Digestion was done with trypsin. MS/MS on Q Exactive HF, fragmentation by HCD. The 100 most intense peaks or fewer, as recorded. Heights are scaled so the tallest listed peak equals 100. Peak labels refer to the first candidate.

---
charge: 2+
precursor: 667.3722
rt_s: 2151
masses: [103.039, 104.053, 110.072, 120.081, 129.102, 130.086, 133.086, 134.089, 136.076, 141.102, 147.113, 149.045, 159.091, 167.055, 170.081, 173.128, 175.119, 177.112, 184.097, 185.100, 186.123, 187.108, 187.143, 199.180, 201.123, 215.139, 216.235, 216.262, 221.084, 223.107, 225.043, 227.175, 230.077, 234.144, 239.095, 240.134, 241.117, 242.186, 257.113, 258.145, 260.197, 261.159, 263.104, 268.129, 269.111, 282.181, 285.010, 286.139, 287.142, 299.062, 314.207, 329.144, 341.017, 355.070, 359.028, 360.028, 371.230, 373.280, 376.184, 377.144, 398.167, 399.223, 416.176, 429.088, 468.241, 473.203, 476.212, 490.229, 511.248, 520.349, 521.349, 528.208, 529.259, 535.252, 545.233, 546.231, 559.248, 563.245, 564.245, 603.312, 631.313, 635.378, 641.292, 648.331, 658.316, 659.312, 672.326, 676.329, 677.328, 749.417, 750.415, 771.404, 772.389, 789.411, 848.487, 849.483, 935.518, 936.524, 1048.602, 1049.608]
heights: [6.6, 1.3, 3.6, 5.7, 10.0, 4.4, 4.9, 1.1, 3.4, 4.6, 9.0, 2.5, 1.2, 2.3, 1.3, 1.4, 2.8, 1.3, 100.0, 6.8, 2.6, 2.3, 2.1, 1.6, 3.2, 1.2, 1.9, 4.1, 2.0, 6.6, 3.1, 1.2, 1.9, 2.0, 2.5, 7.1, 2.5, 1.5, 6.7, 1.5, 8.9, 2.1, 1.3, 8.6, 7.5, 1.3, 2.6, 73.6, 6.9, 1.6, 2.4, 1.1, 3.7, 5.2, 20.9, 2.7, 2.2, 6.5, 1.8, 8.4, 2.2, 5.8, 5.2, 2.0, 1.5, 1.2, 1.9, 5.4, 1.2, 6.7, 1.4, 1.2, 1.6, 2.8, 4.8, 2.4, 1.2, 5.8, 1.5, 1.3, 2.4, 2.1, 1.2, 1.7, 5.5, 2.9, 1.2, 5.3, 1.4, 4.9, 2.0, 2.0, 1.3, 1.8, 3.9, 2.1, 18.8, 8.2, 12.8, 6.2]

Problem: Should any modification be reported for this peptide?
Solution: Yes, as follows: succinylation on K2.

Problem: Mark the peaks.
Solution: 120.08 [Imm-F]; 129.10 [y1-18]; 130.09 [y1-17]; 147.11 [y1]; 242.19 [y2-18]; 258.15 [a2]; 260.20 [y2]; 268.13 [b2-18]; 269.11 [b2-17]; 286.14 [b2]; 287.14 [b2+i]; 329.14 [int. VND]; 371.23 [a3]; 373.28 [y3]; 376.18 [int. DFI]; 377.14 [int. NDF]; 399.22 [b3]; 416.18 [int. SVND]; 468.24 [b4-18]; 476.21 [int. VNDF]; 490.23 [int. NDFI]; 520.35 [y4]; 521.35 [y4+i]; 529.26 [b9-17^2]; 635.38 [y5]; 749.42 [y6]; 750.42 [y6+i]; 848.49 [y7]; 849.48 [y7+i]; 935.52 [y8]; 936.52 [y8+i]; 1048.60 [y9]; 1049.61 [y9+i]

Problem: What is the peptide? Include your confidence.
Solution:
1. GK(+100.02)ISVNDFIIK | very high

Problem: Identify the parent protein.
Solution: Dihydrolipoyllysine-residue acetyltransferase component of pyruvate dehydrogenase complex, mitochondrial (Dlat, Q8BMF4), residues 467 to 477.

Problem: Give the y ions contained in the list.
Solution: y1, y2, y3, y4, y5, y6, y7, y8 and y9.

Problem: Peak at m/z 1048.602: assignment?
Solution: At m/z 1048.602 the ion is y9, which denotes the last 9 residues (ISVNDFIIK), charge 1+.